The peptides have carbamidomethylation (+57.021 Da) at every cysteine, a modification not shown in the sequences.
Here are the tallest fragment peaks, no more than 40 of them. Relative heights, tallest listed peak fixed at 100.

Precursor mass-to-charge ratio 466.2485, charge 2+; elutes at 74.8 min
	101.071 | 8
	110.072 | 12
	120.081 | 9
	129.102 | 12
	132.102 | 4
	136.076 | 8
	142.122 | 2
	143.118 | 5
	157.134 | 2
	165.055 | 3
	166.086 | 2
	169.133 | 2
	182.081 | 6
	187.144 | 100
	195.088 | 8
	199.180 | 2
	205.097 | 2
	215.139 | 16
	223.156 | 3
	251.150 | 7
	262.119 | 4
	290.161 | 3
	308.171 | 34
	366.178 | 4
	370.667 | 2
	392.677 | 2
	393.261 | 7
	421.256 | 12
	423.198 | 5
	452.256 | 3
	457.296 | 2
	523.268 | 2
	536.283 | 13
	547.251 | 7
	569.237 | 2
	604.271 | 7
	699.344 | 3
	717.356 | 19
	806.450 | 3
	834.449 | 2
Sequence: TLLGHLDY
Match probability: 99%
Mods: none | Elemental formula: C43H66N10O13 | Precursor mass error: +1.5 ppm | Matched intensity: 72% | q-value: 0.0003 | Protein match: Coatomer subunit alpha (COPA, P53621) | Species: Homo sapiens | Observed mass: 930.482 Da
Annotation:
- y(1), 182.081
- y(4), 547.251
- y(5), 604.271
- y(6), 717.356
- b(2), 215.139
- y(6)-H2O, 699.344
- a(2), 187.144
- int(GH), 195.088
- int(HL-CO), 223.156
- int(HL), 251.150
- int(LGH), 308.171
- int(HLD), 366.178
- int(LLGH), 421.256
- int(GHLD), 423.198
- imm. H, 110.072
- imm. Y, 136.076

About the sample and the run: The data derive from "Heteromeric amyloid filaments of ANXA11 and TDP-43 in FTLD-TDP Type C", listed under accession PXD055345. Sample from Homo sapiens. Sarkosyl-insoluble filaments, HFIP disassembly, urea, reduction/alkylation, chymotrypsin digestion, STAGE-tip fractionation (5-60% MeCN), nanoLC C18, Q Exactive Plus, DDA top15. Sample details: material: prefrontal cortex, sarkosyl-insoluble filament extract; clinical group: FTLD-TDP type C; extract: sarkosyl-insoluble, chymotrypsin digest; fraction: 3. Proteolysis was carried out with chymotrypsin. Data were collected with HCD fragmentation on Q Exactive Plus.